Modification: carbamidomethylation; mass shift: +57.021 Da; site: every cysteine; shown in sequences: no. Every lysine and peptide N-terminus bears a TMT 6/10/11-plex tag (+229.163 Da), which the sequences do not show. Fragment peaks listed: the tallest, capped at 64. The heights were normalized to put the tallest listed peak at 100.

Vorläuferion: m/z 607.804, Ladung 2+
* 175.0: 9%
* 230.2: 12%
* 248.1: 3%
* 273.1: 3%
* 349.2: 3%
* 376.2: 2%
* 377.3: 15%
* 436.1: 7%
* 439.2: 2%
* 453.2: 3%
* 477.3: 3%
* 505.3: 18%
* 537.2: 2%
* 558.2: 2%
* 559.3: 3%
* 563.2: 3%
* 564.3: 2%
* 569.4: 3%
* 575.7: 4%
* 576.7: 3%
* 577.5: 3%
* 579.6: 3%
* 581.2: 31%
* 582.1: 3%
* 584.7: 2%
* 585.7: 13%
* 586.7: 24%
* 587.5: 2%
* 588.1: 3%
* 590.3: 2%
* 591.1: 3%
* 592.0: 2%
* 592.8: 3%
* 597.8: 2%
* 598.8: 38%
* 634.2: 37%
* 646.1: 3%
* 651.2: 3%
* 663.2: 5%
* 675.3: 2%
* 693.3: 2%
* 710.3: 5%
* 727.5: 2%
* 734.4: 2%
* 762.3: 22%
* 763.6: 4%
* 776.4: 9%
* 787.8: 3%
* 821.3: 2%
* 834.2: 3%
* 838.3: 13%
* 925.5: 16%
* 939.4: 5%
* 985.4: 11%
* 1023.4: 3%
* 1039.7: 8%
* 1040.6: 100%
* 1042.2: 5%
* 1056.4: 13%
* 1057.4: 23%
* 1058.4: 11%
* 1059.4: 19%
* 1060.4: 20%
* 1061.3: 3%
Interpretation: FQEQYDR
Chance of being right: 0.99
Theoretical neutral mass: 1213.5930 Da
Cleavages seen: 6 of 6
Measured neutral mass: 1213.593 Da
Order not shown by the fragments: none
Annotation: b6 1040.6, precursor-H2O^2+ 598.8, b3 634.2, y4 581.2, b4 762.3, b2 505.3, b5 925.5, b1 377.3, y6 838.3, y1 175.0, y3-NH3 436.1, y5 710.3, y3 453.2, y4 iso1 582.1, a1 349.2, y4-H2O 563.2, a2 477.3, y2-NH3 273.1, b6-NH3 1023.4, a4 734.4, y6-NH3 821.3, y5-NH3 693.3

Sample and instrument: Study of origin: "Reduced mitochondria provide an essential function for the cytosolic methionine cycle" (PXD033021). The analysed material came from Paratrimastix pyriformis. Digestion of the proteins employed trypsin. Note that the data were acquired on Orbitrap Fusion with CID fragmentation. Expect fragment mass errors of up to 0.5 m/z.